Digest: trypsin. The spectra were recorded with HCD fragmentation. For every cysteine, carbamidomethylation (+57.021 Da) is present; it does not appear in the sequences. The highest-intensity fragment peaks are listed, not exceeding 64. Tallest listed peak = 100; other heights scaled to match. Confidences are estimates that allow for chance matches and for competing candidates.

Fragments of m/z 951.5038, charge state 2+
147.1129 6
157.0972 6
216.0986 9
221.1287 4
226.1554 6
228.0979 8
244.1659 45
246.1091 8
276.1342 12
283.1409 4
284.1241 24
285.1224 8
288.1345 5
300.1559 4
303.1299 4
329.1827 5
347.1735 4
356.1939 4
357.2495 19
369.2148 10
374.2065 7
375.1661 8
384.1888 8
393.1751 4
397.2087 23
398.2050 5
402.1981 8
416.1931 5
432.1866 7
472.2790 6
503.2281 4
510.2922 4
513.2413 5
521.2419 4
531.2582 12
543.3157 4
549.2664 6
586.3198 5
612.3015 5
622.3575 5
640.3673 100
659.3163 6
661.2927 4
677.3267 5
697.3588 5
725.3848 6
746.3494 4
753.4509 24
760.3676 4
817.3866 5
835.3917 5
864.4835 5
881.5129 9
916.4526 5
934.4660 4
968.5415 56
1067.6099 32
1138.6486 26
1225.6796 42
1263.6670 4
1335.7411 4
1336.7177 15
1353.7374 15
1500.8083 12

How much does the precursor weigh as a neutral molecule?
In daltons, 1900.993, from (m/z − 1.00728) × 2.

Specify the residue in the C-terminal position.
Lysine (K).

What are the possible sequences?
GVSGTFQSAVSQLPADLPK 99%

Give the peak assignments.
y6: 640.37
y9: 968.54
y2: 244.17
y12: 1225.68
y10: 1067.61
y11: 1138.65
y7: 753.45
int(PAD): 284.12
int(LPAD): 397.21
y3: 357.25
y13-NH3: 1336.72
y13: 1353.74
int(FQ): 276.13
b6-H2O: 531.26
y14: 1500.81
y8: 881.51
int(QS): 216.10
b5-H2O: 384.19
int(SGT-H2O): 228.10
b5: 402.20
int(SGT): 246.11
a5: 374.21
y4: 472.28
y1: 147.11
y2-H2O: 226.16
b7-H2O: 659.32
b6: 549.27
b2: 157.10
y6-H2O: 622.36
b9-H2O: 817.39
y8-NH3: 864.48
b10-H2O: 916.45
b7: 677.33
b9: 835.39
int(SQL): 329.18
b4-H2O: 283.14
y5: 543.32
b8-H2O: 746.35
int(SGTF): 393.18
int(ADL): 300.16
b10: 934.47

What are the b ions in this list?
b2, b5, b6, b7, b9 and b10.